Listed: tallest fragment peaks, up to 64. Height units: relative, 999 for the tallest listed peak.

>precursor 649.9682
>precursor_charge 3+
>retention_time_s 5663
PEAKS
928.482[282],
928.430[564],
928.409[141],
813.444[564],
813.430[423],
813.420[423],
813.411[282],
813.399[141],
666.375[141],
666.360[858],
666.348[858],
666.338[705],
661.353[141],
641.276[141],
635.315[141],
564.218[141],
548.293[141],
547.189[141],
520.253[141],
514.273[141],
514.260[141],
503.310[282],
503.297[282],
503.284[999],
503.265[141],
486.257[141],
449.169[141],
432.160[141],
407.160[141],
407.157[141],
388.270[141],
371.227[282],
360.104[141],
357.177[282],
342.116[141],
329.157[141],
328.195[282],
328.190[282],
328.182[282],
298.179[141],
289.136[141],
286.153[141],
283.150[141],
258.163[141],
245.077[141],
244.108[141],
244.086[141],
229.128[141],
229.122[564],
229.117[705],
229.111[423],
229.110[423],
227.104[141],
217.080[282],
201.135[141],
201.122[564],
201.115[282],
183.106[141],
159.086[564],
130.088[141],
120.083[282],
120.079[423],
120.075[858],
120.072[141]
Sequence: DLVWFDDEDFYDQLK
Confidence: 0.99
Alternative assignments: none
Chemical formula: C91H122N18O30; Precursor error: +13.0 ppm; Share of listed intensity explained: 32%; Backbone bonds with an ion: 7 of 14; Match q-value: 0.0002
Fragment annotation: 503.284: y4; 666.348: y5; 813.411: y6; 928.430: y7; 229.117: b2; 328.190: b3; 514.260: b4; 130.088: y1-17; 371.227: y3-17; 486.257: y4-17; 201.122: a2; 357.177: internal-DQL; 360.104: internal-DDE; 407.157: internal-YDQ; 120.079: imm. F

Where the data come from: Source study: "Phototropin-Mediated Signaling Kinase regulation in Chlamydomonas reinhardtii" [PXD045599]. organism=Chlamydomonas reinhardtii. Protease: trypsin. The measurements were made on TripleTOF 5600.